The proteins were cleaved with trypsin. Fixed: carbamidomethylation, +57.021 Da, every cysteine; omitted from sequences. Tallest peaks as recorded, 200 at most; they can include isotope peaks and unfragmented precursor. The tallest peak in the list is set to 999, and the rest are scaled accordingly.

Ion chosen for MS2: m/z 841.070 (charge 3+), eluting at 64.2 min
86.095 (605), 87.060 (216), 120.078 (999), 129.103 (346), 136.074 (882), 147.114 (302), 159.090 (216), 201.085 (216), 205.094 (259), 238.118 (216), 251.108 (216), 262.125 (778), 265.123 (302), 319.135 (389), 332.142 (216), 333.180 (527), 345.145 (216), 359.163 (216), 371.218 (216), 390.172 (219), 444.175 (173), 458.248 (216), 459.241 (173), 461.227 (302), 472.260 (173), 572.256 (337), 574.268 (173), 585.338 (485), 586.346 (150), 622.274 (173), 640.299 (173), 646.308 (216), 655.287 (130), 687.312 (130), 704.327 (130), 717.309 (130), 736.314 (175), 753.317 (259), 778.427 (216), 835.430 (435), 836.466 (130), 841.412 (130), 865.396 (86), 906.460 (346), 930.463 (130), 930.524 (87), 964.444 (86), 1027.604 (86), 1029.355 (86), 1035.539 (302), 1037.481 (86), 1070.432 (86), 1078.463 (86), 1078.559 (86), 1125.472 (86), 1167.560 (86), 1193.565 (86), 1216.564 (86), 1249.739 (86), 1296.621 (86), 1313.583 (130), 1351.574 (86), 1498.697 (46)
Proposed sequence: GVLFNSGEFSGLDYEAGFNAIADK
ID confidence: 0.90
Modifications: none | Elemental formula: C114H165N27O38 | Monoisotopic mass: 2520.1809 Da | Cleavages seen: 7 of 23 | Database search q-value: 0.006
Assigned peaks: 86.10 imm L/I, 120.08 imm F, 129.10 a2, 136.07 imm Y, 147.11 y1, 333.18 y3, 778.43 y7, 835.43 y8, 906.46 y9, 1035.54 y10, 1078.46 b11-NH3, 1296.62 y12-NH3, 1313.58 y12